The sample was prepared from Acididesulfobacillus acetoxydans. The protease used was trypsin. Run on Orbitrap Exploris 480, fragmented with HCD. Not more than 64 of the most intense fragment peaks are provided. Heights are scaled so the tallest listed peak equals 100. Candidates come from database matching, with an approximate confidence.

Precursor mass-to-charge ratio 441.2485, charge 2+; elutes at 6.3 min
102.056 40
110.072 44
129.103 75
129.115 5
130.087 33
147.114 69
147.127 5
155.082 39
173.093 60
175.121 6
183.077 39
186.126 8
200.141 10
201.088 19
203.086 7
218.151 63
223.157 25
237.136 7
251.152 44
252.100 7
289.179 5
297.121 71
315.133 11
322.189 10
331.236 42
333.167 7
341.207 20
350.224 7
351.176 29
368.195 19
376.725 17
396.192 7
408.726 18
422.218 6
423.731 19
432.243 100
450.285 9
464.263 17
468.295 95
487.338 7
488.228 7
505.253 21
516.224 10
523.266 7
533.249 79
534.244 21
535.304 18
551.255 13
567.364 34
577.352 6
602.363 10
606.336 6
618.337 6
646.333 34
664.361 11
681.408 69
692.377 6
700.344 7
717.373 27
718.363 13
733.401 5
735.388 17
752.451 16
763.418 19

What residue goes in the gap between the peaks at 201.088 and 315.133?
The spacing comes out at 114.045. That corresponds to asparagine (N), residue mass 114.043.

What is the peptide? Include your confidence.
EANVHIAK
Reliability: 0.99

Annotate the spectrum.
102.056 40 a1
110.072 44 immonium H
129.103 75 y1-H2O
129.115 5 unassigned
130.087 33 y1-NH3
147.114 69 y1
147.127 5 unassigned
155.082 39 unassigned
173.093 60 a2
175.121 6 unassigned
183.077 39 b2-H2O
186.126 8 unassigned
200.141 10 y2-H2O
201.088 19 b2
203.086 7 unassigned
218.151 63 y2
223.157 25 HI-CO internal
237.136 7 VH internal
251.152 44 HI internal
252.100 7 unassigned
289.179 5 unassigned
297.121 71 b3-H2O
315.133 11 b3
322.189 10 HIA internal
331.236 42 y3
333.167 7 unassigned
341.207 20 y6^2+
350.224 7 unassigned
351.176 29 unassigned
368.195 19 b7^2+
376.725 17 y7^2+
396.192 7 b4-H2O
408.726 18 unassigned
422.218 6 ANVH internal
423.731 19 unassigned
432.243 100 precursor-H2O^2+
450.285 9 y4-H2O
464.263 17 NVHI internal
468.295 95 y4
487.338 7 unassigned
488.228 7 unassigned
505.253 21 unassigned
516.224 10 unassigned
523.266 7 a5
533.249 79 b5-H2O
534.244 21 unassigned
535.304 18 unassigned
551.255 13 b5
567.364 34 y5
577.352 6 unassigned
602.363 10 unassigned
606.336 6 unassigned
618.337 6 unassigned
646.333 34 b6-H2O
664.361 11 unassigned
681.408 69 y6
692.377 6 unassigned
700.344 7 unassigned
717.373 27 b7-H2O
718.363 13 unassigned
733.401 5 unassigned
735.388 17 b7
752.451 16 y7
763.418 19 unassigned

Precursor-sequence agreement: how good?
Error +6.6 ppm vs. calculated m/z 441.2456.

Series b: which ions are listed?
b2, b3, b5 and b7.